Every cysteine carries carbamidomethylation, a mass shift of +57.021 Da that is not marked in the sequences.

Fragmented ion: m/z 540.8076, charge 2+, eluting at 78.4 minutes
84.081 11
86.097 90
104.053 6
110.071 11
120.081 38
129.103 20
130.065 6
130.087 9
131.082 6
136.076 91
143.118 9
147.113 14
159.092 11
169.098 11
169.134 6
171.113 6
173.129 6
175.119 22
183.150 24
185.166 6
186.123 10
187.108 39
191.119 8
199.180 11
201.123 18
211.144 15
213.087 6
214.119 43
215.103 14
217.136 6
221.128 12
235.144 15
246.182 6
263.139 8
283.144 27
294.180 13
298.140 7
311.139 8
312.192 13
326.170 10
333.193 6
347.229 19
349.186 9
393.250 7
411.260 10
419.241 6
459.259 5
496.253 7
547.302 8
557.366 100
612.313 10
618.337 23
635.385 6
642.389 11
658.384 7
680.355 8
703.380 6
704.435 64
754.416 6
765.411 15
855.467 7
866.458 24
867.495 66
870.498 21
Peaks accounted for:
147.11 y1
246.18 y2
347.23 y3
557.37 y5
704.44 y6
867.50 y7
214.12 b3
129.10 y1-H2O
130.09 y1-NH3
186.12 a3
173.13 TV-CO internal
183.15 PL-CO internal
201.12 TV internal
211.14 PL internal
235.14 VY-CO internal
263.14 VY internal
283.14 YF-CO internal
294.18 PLT-H2O internal
311.14 YF internal
312.19 PLT internal
411.26 PLTV internal
459.26 FPLT internal
84.08 immonium K-NH3
86.10 immonium L/I
120.08 immonium F
136.08 immonium Y
Hits: {"GGVYFPLTVK": 0.99}
Elemental formula: C53H81N11O13; Monoisotopic mass: 1079.6015 Da; Error: -0.8 ppm; Matched intensity: 65%; Order not shown by the fragments: G1-V3, P6-L7

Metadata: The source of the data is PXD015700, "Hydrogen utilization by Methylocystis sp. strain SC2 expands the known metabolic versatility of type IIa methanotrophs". Sample source (organism): Methylocystis hydrogenophila. The sample: strain: SC2; material: cells. Proteins were digested with trypsin. The spectra were recorded on Q Exactive.